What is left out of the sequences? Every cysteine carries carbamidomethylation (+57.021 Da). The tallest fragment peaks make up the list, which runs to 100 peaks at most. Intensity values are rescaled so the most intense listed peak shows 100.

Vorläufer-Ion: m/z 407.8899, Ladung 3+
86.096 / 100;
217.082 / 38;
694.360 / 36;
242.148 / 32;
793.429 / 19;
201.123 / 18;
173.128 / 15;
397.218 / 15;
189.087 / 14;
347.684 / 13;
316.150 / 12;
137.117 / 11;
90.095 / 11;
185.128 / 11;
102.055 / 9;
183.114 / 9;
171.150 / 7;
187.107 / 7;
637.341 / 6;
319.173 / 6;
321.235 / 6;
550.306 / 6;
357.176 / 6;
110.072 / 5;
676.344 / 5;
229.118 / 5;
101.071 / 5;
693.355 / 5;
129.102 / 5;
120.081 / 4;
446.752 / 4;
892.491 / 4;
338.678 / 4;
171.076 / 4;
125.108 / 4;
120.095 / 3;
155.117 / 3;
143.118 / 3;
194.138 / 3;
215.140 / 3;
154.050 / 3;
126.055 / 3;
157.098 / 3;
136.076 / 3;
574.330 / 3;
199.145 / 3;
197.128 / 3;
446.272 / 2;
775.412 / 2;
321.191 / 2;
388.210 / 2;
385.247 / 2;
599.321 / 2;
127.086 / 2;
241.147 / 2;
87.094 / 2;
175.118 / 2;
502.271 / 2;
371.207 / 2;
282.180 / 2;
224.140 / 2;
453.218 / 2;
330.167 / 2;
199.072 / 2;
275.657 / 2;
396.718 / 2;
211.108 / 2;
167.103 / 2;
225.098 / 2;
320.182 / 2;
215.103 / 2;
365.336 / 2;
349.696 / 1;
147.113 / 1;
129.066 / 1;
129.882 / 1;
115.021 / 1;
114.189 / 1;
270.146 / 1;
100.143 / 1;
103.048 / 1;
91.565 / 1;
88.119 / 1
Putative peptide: LSEVVGSGK(+8)DGR(+10) (confidence 0.99)
Theoretical neutral mass: 1220.6480 Da; Precursor mass error: -0.1 ppm; Matched intensity: 76%; Cleavages seen: 9 of 11; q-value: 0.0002; Source protein: Lipoamide acyltransferase component of branched-chain alpha-keto acid dehydrogenase complex, mitochondrial (DBT, P11182); Position in protein: 188-199; Taxon: Homo sapiens; Order not shown by the fragments: L1-S2, G8-K9
Peaks accounted for: 185.13 y1; 242.15 y2; 357.18 y3; 550.31 y5; 275.66 y5^2; 637.34 y6; 319.17 y6^2; 694.36 y7; 347.68 y7^2; 793.43 y8; 397.22 y8^2; 892.49 y9; 446.75 y9^2; 201.12 b2; 330.17 b3; 224.14 y2-H2O; 676.34 y7-H2O; 338.68 y7-H2O^2; 775.41 y8-H2O; 388.21 y8-H2O^2; 502.27 y10-H2O^2; 183.11 b2-H2O; 173.13 a2; 129.10 int. VG-CO; 157.10 int. VG; 171.15 int. VV-CO; 189.09 int. SE-CO; 194.14 int. GK(+8); 199.07 int. SE-H2O; 199.15 int. VV; 211.11 int. EV-H2O; 217.08 int. SE; 229.12 int. EV; 316.15 int. SEV; 86.10 imm(L/I); 102.06 imm(E)

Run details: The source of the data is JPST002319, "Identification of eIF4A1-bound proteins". This one is from Homo sapiens. The sample: strain: HEK293; material: cells; extract: streptavidin pulldown; silac mix: light naive cells vs heavy SBP-tagged eIF4A1-expressing cells. Protein digestion was performed with trypsin. These spectra were measured on Q Exactive.